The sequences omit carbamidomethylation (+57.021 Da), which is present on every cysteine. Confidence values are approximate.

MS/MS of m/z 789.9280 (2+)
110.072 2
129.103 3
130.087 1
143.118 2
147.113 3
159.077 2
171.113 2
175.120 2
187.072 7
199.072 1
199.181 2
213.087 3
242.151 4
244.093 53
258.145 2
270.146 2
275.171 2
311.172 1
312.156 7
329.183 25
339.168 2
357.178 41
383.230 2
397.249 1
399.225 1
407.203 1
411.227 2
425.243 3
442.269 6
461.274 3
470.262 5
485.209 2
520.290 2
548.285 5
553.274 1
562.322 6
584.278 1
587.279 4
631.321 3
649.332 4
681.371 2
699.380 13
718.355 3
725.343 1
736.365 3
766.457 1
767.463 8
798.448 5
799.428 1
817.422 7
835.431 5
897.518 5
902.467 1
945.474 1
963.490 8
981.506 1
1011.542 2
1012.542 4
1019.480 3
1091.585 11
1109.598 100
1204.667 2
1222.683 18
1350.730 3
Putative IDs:
#1 DAGLLPDVVHTSVQK: 0.99
Mods: none | Formula: C69H115N19O23 | Calculated mass: 1577.8413 Da | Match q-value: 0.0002 | Protein's organism: Streptomyces rimosus | Order taken from the database: D1-A2, S12-V13
Ion assignments:
110.072	imm(H)
129.103	y1-H2O
130.087	y1-NH3
143.118	int GL-CO
147.113	y1
159.077	a2
171.113	int GL
187.072	b2
213.087	int PD
242.151	int AGL
244.093	b3
258.145	y2-NH3
275.171	y2
312.156	int PDV
329.183	a4
339.168	b4-H2O
357.178	b4
411.227	int PDVV
425.243	int LPDV
442.269	a5
461.274	y4
470.262	b5
548.285	int PDVVH
562.322	y5
649.332	int PDVVHT
681.371	y6-H2O
699.380	y6
798.448	y7
897.518	y8
1012.542	y9
1091.585	y10-H2O
1109.598	y10
1204.667	y11-H2O
1222.683	y11

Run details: The sample material stems from Streptomyces rimosus subsp. rimosus. Conditions of this sample: material: cells. Proteins were digested with trypsin. The instrument was Q Exactive HF. Fragment m/z values are singly charged equivalents where a charge could be assigned, and as recorded otherwise.